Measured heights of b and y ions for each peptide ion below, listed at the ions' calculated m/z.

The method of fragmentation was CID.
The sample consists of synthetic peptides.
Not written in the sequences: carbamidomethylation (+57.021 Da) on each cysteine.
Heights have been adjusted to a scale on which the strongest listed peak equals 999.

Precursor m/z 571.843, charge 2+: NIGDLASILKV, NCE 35
228.134   220 = b2
246.181   140 = y2
285.156   20 = b3
359.265   80 = y3
400.183   50 = b4
472.349   40 = y4
513.267   759 = b5
514.821   60 = y10^2+
559.381   90 = y5
584.304   90 = b6
630.419   100 = y6
671.336   20 = b7
743.503   60 = y7
784.420   70 = b8
858.529   60 = y8
897.504   559 = b9
915.551   999 = y9
1025.599   80 = b10

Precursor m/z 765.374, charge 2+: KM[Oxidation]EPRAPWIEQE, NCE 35
276.138   80 = b2
405.162   120 = y3
502.233   20 = b4
506.755   30 = b8^2+
514.762   20 = y8^2+
518.246   80 = y4
563.288   130 = y9^2+
627.809   320 = y10^2+
658.334   110 = b5
691.848   629 = b11^2+
701.327   260 = y11^2+
704.325   80 = y5
729.371   300 = b6
801.378   180 = y6
826.424   20 = b7
872.415   100 = y7
1012.503   210 = b8
1028.516   30 = y8
1125.587   999 = b9
1254.630   450 = b10
1401.647   150 = y11

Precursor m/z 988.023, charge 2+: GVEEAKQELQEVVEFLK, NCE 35
407.265   230 = y3
415.182   60 = b4
486.219   200 = b5
496.277   10 = y8^2+
536.308   340 = y4
552.819   10 = y9^2+
556.783   20 = b10^2+
614.314   120 = b6
617.340   20 = y10^2+
621.304   230 = b11^2+
635.376   370 = y5
670.838   200 = b12^2+
681.369   40 = y11^2+
720.372   120 = b13^2+
734.445   270 = y6
742.373   320 = b7
745.417   310 = y12^2+
780.935   500 = y13^2+
784.894   110 = b14^2+
845.457   330 = y14^2+
858.428   60 = b15^2+
863.487   300 = y7
871.416   270 = b8
909.978   350 = y15^2+
914.970   30 = b16^2+
959.512   40 = y16^2+
991.546   60 = y8
1104.630   509 = y9
1112.558   160 = b10
1233.672   719 = y10
1241.601   190 = b11
1340.669   320 = b12
1361.731   999 = y11
1439.738   290 = b13
1489.826   320 = y12
1560.863   110 = y13
1568.780   200 = b14
1689.906   30 = y14
1715.849   110 = b15
1828.933   50 = b16

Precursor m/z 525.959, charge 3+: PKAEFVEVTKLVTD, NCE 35
226.155   11 = b2
235.092   202 = y2
288.174   21 = y5^2+
297.192   21 = b3
334.161   21 = y3
336.689   117 = b6^2+
338.697   32 = y6^2+
388.232   128 = y7^2+
401.211   202 = b7^2+
426.235   42 = b4
447.245   64 = y4
450.745   287 = b8^2+
452.753   53 = y8^2+
501.269   159 = b9^2+
502.287   32 = y9^2+
565.316   53 = b10^2+
573.303   32 = b5
575.340   159 = y5
575.821   64 = y10^2+
621.858   128 = b11^2+
640.343   21 = y11^2+
671.392   999 = b12^2+
672.372   414 = b6
675.861   32 = y12^2+
676.388   414 = y6
721.916   924 = b13^2+
739.909   11 = y13^2+
775.456   255 = y7
801.414   213 = b7
900.483   42 = b8
904.499   117 = y8

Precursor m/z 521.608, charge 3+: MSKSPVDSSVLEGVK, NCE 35
216.626   20 = y4^2+
217.607   10 = b4^2+
219.080   30 = b2
266.133   20 = b5^2+
273.168   20 = y5^2+
303.203   100 = y3
315.668   90 = b6^2+
322.703   60 = y6^2+
347.175   20 = b3
366.219   40 = y7^2+
373.181   170 = b7^2+
409.735   110 = y8^2+
416.697   100 = b8^2+
432.245   160 = y4
434.207   90 = b4
460.213   170 = b9^2+
467.248   70 = y9^2+
509.747   739 = b10^2+
516.782   10 = y10^2+
531.260   30 = b5
545.329   649 = y5
565.309   20 = y11^2+
566.289   70 = b11^2+
608.825   20 = y12^2+
630.328   180 = b6
644.398   380 = y6
659.321   30 = b13^2+
672.872   150 = y13^2+
708.856   120 = b14^2+
716.388   999 = y14^2+
731.430   170 = y7
745.355   130 = b7
818.462   130 = y8
832.387   60 = b8
919.419   40 = b9
933.489   170 = y9
1018.487   20 = b10

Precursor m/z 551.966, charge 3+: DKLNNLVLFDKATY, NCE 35
182.081   80 = y1
244.129   20 = b2
283.129   40 = y2
349.695   180 = b6^2+
357.213   20 = b3
372.682   110 = y6^2+
399.229   450 = b7^2+
429.224   310 = y7^2+
455.771   190 = b8^2+
478.758   60 = y8^2+
482.261   30 = y4
529.306   140 = b9^2+
535.300   20 = y9^2+
585.299   80 = b5
586.819   30 = b10^2+
597.288   150 = y5
650.867   20 = b11^2+
686.385   160 = b12^2+
698.383   230 = b6
736.909   999 = b13^2+
744.356   380 = y6
797.452   320 = b7
857.440   450 = y7
910.536   60 = b8
956.509   50 = y8

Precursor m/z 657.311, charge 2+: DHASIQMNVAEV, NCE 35
247.129   40 = y2
318.166   70 = y3
324.130   20 = b3
326.656   80 = b6^2+
411.162   40 = b4
417.234   20 = y4
449.198   20 = b8^2+
498.732   100 = b9^2+
524.246   70 = b5
531.277   250 = y5
534.251   130 = b10^2+
598.772   999 = b11^2+
599.798   929 = y11^2+
783.345   609 = b7
790.376   50 = y7
897.388   90 = b8
996.457   330 = b9
1067.494   270 = b10
1196.536   30 = b11

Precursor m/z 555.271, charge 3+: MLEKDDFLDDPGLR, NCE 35
175.119   20 = y1
221.642   140 = y4^2+
245.132   110 = b2
279.156   30 = y5^2+
288.203   20 = y2
336.669   40 = y6^2+
345.224   80 = y3
374.174   40 = b3
393.211   140 = y7^2+
440.199   140 = b7^2+
442.277   999 = y4
466.745   30 = y8^2+
496.742   430 = b8^2+
502.269   30 = b4
524.259   20 = y9^2+
611.768   390 = b10^2+
617.296   20 = b5
645.820   60 = y11^2+
660.295   20 = b11^2+
672.331   889 = y6
688.806   40 = b12^2+
710.341   599 = y12^2+
732.323   90 = b6
745.348   30 = b13^2+
766.883   410 = y13^2+
785.415   60 = y7
879.392   460 = b7
992.476   80 = b8
1107.503   20 = b9
1222.530   40 = b10